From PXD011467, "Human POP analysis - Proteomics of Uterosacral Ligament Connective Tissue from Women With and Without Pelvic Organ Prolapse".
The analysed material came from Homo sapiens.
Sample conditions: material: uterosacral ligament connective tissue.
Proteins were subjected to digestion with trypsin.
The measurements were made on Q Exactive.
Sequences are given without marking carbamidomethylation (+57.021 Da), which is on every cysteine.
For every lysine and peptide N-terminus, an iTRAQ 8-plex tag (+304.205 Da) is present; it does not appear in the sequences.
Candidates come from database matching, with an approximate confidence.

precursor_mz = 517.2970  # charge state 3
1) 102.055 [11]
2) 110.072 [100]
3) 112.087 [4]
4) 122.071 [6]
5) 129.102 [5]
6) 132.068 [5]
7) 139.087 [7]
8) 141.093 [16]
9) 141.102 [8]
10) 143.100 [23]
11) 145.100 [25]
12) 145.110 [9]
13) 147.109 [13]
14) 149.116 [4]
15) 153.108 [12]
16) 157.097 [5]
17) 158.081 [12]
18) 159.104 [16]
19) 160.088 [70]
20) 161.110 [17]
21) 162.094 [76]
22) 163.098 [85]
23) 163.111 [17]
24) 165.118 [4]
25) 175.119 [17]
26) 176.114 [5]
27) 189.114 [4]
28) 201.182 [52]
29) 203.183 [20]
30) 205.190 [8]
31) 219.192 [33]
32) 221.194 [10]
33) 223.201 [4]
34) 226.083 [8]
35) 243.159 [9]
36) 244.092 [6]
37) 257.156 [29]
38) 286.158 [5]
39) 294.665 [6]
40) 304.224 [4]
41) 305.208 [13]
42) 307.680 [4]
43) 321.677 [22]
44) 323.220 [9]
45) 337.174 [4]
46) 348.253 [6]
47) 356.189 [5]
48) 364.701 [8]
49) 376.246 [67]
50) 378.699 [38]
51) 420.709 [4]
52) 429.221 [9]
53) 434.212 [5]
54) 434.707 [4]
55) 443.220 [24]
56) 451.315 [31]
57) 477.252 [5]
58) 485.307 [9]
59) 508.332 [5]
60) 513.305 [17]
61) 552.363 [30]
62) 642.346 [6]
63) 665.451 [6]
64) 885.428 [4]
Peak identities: y1+ (451.315) | y2+ (552.363) | y3+ (665.451) | b1+ (376.246) | b2+ (513.305) | b2++ (257.156) | b3+ (642.346) | b3++ (321.677) | b4++ (378.699) | b5+ (885.428) | b5++ (443.220) | b5-H2O++ (434.212) | b5-NH3++ (434.707) | a1+ (348.253) | a2+ (485.307) | immonium E (102.055) | immonium H (110.072) | whole tag (305.208)
Proposed peptide: AHENEITK
Conf.: 0.99
Could also be: -
PTMs: only the fixed ones; Chemical formula: C53[13C]14H112N18[15N]2O21; Intensity explained: 38%; Bonds covered: 7 of 7; Protein: Decorin (DCN, P07585); Protein positions: 157-164; Taxon: Homo sapiens; Neutral mass: 1548.869 Da